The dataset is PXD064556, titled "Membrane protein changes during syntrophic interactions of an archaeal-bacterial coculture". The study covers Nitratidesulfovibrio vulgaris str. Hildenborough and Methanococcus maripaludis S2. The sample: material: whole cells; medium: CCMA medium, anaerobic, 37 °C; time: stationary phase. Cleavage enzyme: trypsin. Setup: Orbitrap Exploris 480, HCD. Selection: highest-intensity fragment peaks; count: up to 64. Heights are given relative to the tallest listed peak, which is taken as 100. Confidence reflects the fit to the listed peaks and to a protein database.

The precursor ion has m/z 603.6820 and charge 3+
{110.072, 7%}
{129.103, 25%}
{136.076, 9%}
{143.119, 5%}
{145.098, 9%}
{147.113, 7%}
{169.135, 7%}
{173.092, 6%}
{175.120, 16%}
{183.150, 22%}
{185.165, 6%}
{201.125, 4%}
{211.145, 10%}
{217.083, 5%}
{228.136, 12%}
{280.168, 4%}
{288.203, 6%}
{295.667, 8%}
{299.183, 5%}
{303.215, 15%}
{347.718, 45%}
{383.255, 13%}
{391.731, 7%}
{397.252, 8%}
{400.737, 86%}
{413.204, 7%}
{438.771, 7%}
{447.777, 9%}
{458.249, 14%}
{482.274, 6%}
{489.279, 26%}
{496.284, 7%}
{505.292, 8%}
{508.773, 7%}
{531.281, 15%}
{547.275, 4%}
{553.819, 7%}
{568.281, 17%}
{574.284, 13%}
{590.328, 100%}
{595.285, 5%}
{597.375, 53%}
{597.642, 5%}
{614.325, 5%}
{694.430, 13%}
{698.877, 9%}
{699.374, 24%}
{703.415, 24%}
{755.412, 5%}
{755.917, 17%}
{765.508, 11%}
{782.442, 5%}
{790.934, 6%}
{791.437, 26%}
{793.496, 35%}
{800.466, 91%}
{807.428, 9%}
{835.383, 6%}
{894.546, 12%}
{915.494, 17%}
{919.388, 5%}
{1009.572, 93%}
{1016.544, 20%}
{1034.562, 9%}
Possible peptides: {"VIRVEPVTDPITGEKR": 0.99}
Molecular formula: C79H137N23O25
Theoretical neutral mass: 1808.0156 Da
Precursor error: +4.7 ppm
Share of listed intensity explained: 72%
Bonds covered: 10 of 15
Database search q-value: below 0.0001
Source protein: Phosphatidylserine decarboxylase proenzyme (psd, Q726X7)
Residues: 71-86
Organism: Nitratidesulfovibrio vulgaris
Precursor neutral mass: 1808.024 Da
Explained peaks: y1 = 175.12; int. PI-CO = 183.15; a2 = 185.17; int. VT = 201.13; int. PI = 211.15; int. TD = 217.08; y5^2 = 295.67; y2 = 303.22; b6^2 = 347.72; y7-H2O^2 = 391.73; b7^2 = 397.25; y7^2 = 400.74; int. PVTD = 413.20; b8-H2O^2 = 438.77; b8^2 = 447.78; y8^2 = 458.25; int. RVEP = 482.27; y4 = 489.28; b9-H2O^2 = 496.28; b9^2 = 505.29; y9^2 = 508.77; b10^2 = 553.82; y5 = 590.33; b5 = 597.38; b6 = 694.43; y6 = 703.42; b7 = 793.50; y7 = 800.47; b8 = 894.55; y8 = 915.49; b9 = 1009.57; y9 = 1016.54